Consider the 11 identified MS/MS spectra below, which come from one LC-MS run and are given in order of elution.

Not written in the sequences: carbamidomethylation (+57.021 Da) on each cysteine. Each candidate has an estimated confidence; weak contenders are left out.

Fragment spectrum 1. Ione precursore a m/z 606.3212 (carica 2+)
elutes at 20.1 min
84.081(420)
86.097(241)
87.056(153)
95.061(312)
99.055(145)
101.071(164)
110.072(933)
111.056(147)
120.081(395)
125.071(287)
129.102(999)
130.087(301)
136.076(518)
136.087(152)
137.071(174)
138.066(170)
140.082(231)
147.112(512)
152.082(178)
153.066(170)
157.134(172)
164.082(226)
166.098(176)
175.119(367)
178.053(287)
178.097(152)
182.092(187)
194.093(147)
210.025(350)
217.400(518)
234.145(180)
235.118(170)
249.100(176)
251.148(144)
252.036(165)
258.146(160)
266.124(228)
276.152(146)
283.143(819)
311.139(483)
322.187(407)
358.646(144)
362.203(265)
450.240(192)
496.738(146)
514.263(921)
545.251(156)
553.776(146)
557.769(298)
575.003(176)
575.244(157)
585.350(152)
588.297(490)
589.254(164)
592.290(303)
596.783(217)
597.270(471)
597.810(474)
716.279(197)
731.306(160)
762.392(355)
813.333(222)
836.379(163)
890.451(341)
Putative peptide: ALHQAVTEAGSK
Match confidence: confident, 99%
Monoisotopic mass: 1210.6306 Da; Precursor mass error: -2.3 ppm; From protein: Protein Daple (Ccdc88c, Q6VGS5); Position in protein: 591-602
Fragment ions: {"129.102": "y1-H2O", "110.072": "immonium H", "514.263": "y10++", "147.112": "y1", "597.810": "p-NH3++", "84.081": "immonium K-NH3", "322.187": "b3", "762.392": "y8", "890.451": "y9", "592.290": "y6", "130.087": "y1-NH3", "362.203": "y4", "86.097": "immonium L/I", "450.240": "b4", "234.145": "y2", "157.134": "a2", "101.071": "immonium Q"}

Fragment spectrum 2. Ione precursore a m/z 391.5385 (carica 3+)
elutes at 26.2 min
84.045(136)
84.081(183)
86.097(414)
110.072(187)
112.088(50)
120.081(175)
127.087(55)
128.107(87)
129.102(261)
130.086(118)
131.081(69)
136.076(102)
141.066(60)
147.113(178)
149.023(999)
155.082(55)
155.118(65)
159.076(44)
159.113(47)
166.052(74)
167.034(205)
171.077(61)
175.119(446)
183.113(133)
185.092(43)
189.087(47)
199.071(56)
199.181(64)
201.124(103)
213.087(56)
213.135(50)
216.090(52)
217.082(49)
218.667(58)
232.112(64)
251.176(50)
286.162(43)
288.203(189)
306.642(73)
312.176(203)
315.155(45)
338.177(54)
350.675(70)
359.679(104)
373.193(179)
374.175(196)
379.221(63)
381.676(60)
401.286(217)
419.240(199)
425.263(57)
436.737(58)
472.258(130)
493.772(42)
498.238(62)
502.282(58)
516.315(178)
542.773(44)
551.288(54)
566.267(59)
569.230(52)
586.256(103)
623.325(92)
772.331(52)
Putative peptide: ADRENADIIR
Match confidence: confident, 99%
Monoisotopic mass: 1171.5945 Da; Precursor mass error: -0.7 ppm; From protein: ATPase family AAA domain-containing protein 3A (Atad3a, Q925I1); Position in protein: 198-207
Fragment ions: {"175.119": "y1", "86.097": "immonium L/I", "401.286": "y3", "288.203": "y2", "516.315": "y4", "84.045": "immonium E-H2O", "586.256": "b5", "551.288": "y9++", "569.230": "b5-NH3", "112.088": "immonium R-NH3", "159.076": "a2", "542.773": "y9-NH3++", "493.772": "y8++"}

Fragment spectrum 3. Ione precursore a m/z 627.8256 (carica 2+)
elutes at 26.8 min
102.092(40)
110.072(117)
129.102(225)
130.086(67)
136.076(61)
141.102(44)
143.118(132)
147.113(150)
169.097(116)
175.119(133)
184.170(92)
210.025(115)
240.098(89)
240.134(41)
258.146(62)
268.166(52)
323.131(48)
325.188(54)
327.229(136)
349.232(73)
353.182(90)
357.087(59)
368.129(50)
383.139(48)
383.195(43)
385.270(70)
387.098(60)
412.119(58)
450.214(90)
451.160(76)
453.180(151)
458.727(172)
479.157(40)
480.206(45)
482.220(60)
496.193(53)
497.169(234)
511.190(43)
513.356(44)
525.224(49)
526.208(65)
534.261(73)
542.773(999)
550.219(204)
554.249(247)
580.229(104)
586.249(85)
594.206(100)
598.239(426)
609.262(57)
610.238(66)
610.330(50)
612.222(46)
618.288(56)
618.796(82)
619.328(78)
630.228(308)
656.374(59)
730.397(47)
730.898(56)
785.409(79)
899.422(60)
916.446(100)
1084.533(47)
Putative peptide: GIPAPEEERTR
Match confidence: fairly confident, 90%
Monoisotopic mass: 1253.6364 Da; Precursor mass error: +0.2 ppm; From protein: Activator of 90 kDa heat shock protein ATPase homolog 1 (Ahsa1, Q8BK64); Position in protein: 306-316
Fragment ions: {"542.773": "y9++", "458.727": "y7++", "175.119": "y1", "143.118": "a2", "916.446": "y7", "450.214": "y7-NH3++", "534.261": "y9-NH3++", "899.422": "y7-NH3", "268.166": "b3", "1084.533": "y9"}

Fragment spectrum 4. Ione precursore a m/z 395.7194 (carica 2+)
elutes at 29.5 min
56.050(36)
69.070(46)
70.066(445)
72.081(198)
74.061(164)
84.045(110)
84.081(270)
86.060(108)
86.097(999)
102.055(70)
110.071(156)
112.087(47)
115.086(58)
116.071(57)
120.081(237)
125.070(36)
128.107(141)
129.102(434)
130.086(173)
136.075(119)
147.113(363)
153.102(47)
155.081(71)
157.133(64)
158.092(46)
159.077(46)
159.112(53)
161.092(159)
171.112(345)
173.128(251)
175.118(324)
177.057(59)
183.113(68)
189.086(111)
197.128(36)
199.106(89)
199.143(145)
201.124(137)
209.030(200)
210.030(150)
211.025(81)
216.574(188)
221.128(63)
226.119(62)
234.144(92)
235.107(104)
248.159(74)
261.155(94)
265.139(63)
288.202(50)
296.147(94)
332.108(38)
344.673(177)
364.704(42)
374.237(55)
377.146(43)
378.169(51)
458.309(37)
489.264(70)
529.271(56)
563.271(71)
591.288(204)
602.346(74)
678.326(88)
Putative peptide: TSLDINK
Match confidence: confident, 99%
Monoisotopic mass: 789.4232 Da; Precursor mass error: +1.3 ppm; From protein: Kinase suppressor of Ras 1 (Ksr1, Q61097); Position in protein: 653-659
Fragment ions: {"86.097": "immonium L/I", "129.102": "y1-H2O", "147.113": "y1", "84.081": "immonium K-NH3", "130.086": "y1-NH3", "74.061": "a1", "161.092": "a2", "189.086": "b2", "261.155": "y2", "602.346": "y5", "489.264": "y4", "374.237": "y3"}

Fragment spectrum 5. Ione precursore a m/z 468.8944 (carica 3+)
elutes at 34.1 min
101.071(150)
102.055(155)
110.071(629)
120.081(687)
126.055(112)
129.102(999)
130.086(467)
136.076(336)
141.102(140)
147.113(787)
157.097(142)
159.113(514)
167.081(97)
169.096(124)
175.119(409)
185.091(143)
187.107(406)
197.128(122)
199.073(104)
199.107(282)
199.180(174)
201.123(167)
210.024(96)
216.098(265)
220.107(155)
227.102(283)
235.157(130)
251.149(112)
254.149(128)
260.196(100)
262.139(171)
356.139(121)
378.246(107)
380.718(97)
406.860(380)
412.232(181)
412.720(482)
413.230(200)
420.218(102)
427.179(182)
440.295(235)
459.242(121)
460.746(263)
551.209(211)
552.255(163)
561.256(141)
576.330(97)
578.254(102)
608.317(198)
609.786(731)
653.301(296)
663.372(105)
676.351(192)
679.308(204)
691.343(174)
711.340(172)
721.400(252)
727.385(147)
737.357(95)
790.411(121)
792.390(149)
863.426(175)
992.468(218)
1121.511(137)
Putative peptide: VSPEEAIKCEDK
Match confidence: confident, 99%
Monoisotopic mass: 1403.6602 Da; Precursor mass error: +0.8 ppm; From protein: Eukaryotic translation initiation factor 2 subunit 1 (Eif2s1, Q6ZWX6); Position in protein: 90-101
Fragment ions: {"129.102": "y1-H2O", "147.113": "y1", "609.786": "y10++", "159.113": "a2", "130.086": "y1-NH3", "187.107": "b2", "406.860": "y10+++", "653.301": "y11++", "992.468": "y8", "551.209": "y4", "679.308": "y5", "427.179": "internal PEEA", "863.426": "y7", "262.139": "y2", "552.255": "y9-H2O++", "102.055": "immonium E", "792.390": "y6", "561.256": "y9++", "1121.511": "y9", "169.096": "b2-H2O"}

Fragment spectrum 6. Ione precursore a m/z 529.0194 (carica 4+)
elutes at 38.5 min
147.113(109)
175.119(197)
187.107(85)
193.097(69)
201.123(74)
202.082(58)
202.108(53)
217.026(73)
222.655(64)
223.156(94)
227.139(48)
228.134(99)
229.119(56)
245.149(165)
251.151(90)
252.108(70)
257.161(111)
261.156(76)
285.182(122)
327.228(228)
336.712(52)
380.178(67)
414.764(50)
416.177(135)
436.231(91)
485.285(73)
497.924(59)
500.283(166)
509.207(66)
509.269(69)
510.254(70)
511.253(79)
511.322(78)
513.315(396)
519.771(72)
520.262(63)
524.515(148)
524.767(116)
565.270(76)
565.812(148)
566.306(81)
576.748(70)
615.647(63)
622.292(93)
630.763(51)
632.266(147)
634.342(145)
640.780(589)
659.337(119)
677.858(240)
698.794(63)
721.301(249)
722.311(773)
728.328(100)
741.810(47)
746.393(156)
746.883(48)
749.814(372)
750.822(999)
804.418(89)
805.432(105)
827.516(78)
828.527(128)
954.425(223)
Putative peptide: HNQELHSHLSEEIDRLR
Match confidence: confident, 99%
Monoisotopic mass: 2112.0461 Da; Precursor mass error: +1.1 ppm; From protein: TRIO and F-actin-binding protein (Triobp, Q99KW3); Position in protein: 1893-1909
Fragment ions: {"677.858": "y11++", "175.119": "y1", "746.393": "y12++", "565.812": "y9++", "524.515": "p-H2O++++", "634.342": "y10++", "659.337": "y16+++", "524.767": "p-NH3++++", "622.292": "b5", "252.108": "b2", "509.269": "y8++", "380.178": "b6++", "509.207": "b4", "222.655": "y3++", "497.924": "y12+++", "336.712": "y5++"}

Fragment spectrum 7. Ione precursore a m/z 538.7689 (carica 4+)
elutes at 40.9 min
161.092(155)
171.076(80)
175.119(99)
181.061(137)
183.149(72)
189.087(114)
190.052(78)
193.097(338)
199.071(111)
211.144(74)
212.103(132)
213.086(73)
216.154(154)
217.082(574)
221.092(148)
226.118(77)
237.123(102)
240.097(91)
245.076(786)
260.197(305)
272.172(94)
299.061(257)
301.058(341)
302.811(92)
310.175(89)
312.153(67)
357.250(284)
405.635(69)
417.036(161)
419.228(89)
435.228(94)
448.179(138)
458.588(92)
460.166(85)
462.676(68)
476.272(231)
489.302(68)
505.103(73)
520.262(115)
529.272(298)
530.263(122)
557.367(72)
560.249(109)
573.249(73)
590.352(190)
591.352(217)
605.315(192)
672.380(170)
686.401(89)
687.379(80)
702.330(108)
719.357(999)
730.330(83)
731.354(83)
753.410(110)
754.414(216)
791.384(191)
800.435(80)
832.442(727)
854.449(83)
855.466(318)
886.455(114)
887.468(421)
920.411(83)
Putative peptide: (ac)-M(ox)EHHCGLITSNKETVPLK
Match confidence: fairly confident, 90%
Monoisotopic mass: 2151.0453 Da; Precursor mass error: +0.6 ppm; From protein: von Willebrand factor A domain-containing protein 5A (Vwa5a, Q99KC8); Position in protein: 1-18
Fragment ions: {"260.197": "y2", "357.250": "y3", "272.172": "y7+++", "686.401": "y6", "190.052": "b1", "557.367": "y5", "405.635": "b6++"}
Apparently also in the isolation window: DEINETDLK [z=2] - b2 245.076, y4 476.272, y5 605.315, y6 719.357, y7 832.442

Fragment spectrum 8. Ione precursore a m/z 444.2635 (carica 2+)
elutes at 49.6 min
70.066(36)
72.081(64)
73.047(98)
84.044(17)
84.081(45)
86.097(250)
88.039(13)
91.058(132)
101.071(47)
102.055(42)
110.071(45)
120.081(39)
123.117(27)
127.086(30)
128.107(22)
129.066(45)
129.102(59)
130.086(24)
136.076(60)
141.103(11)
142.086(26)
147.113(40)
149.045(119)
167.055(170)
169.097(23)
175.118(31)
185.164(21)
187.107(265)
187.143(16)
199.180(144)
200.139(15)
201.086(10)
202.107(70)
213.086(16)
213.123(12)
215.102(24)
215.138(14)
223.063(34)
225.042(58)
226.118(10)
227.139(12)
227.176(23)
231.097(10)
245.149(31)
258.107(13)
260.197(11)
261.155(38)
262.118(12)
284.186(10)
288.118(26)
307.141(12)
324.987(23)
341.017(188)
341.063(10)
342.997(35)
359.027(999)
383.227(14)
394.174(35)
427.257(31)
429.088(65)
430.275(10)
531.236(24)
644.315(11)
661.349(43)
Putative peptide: LITDALNK
Match confidence: fairly confident, 85%
Monoisotopic mass: 886.5124 Da; Precursor mass error: +0.1 ppm; From protein: cGMP-dependent protein kinase 2 (Prkg2, Q61410); Position in protein: 158-165
Fragment ions: {"86.097": "immonium L/I", "199.180": "a2", "129.102": "y1-H2O", "84.081": "immonium K-NH3", "661.349": "y6", "147.113": "y1", "261.155": "y2", "130.086": "y1-NH3", "227.176": "b2", "88.039": "immonium D", "644.315": "y6-NH3"}

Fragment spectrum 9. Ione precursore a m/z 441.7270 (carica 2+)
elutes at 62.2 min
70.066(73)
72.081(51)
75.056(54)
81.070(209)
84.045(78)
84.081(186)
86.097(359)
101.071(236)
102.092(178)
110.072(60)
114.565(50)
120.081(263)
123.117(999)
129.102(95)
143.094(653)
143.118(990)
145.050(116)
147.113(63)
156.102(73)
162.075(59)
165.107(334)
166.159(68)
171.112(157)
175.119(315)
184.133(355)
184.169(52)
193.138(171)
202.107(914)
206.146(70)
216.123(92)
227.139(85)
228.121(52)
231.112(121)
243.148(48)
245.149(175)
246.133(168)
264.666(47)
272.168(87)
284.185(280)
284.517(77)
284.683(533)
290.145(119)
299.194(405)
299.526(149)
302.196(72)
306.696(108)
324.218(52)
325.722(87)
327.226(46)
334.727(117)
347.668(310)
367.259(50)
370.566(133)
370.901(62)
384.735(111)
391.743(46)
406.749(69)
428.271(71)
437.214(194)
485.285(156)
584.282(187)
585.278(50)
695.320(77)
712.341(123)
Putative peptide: GIQFFDR
Match confidence: confident, 98%
Monoisotopic mass: 881.4396 Da; Precursor mass error: -0.1 ppm
Fragment ions: {"143.118": "a2", "86.097": "immonium L/I", "175.119": "y1", "347.668": "y5-H2O++", "120.081": "immonium F", "101.071": "immonium Q", "437.214": "y3", "584.282": "y4", "171.112": "b2", "712.341": "y5", "290.145": "y2", "84.045": "immonium Q-NH3", "695.320": "y5-NH3"}

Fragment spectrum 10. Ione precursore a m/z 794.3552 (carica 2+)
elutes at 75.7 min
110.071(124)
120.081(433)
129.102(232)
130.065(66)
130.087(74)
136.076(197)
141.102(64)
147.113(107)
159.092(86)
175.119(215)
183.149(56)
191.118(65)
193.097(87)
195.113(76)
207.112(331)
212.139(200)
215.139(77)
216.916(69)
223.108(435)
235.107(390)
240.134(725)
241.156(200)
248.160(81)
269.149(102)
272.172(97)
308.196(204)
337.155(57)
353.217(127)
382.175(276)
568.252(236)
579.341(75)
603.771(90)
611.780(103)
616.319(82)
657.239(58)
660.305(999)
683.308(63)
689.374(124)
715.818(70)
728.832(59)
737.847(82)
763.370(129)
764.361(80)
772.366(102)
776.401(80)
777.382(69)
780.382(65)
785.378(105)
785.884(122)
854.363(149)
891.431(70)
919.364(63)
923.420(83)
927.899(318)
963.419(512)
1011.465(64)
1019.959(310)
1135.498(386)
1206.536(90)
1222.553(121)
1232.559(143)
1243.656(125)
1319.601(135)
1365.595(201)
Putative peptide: SFFAPDCFHFNAK
Match confidence: confident, 99%
Monoisotopic mass: 1586.6976 Da; Precursor mass error: -1.1 ppm; From protein: Phospholipase B1, membrane-associated (Plb1, Q3TTY0); Position in protein: 651-663
Fragment ions: {"120.081": "immonium F", "235.107": "b2", "1135.498": "y9", "207.112": "a2", "382.175": "b3", "568.252": "y9++", "129.102": "y1-H2O", "110.071": "immonium H", "147.113": "y1", "603.771": "y10++", "1206.536": "y10", "923.420": "y7", "616.319": "y5", "130.087": "y1-NH3"}

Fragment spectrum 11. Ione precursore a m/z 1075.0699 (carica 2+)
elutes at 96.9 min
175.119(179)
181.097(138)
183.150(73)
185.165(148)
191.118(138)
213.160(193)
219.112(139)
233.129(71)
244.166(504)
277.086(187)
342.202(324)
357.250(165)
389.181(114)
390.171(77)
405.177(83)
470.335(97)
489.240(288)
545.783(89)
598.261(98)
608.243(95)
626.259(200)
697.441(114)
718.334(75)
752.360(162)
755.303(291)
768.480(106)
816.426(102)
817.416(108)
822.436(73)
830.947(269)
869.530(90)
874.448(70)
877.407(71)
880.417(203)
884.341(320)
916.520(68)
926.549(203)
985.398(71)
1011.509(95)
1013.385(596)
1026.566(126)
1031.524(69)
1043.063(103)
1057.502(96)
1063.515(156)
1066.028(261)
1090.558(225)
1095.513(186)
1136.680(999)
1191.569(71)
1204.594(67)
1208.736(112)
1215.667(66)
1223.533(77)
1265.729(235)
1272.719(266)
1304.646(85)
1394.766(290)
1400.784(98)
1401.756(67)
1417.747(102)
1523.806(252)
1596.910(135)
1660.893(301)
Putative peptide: VLEM(ox)PYQGGELSM(ox)VILLPK
Match confidence: fairly confident, 90%
Monoisotopic mass: 2148.1211 Da; Precursor mass error: +2.0 ppm; From protein: Leukocyte elastase inhibitor A (Serpinb1a, Q9D154); Position in protein: 216-234
Fragment ions: {"244.166": "y2", "342.202": "b3", "1660.893": "y15", "489.240": "b4", "830.947": "y15++", "1272.719": "y12", "213.160": "b2", "357.250": "y3", "185.165": "a2", "1596.910": "y15-CH4SO", "389.181": "internal PYQ", "1043.063": "p-CH4SO++", "1400.784": "y13", "470.335": "y4", "390.171": "internal LEM(ox)", "822.436": "y15-NH3++", "877.407": "b7"}

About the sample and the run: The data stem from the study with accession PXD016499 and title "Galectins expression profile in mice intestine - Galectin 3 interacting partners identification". The sample derives from Mus musculus. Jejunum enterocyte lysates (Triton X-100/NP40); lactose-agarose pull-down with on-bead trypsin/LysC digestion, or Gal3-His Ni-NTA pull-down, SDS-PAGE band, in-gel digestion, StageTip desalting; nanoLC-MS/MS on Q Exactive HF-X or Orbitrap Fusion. Recorded for this sample: strain: C57BL/6; material: jejunum enterocytes. Digested with trypsin. Precursors were fragmented using HCD.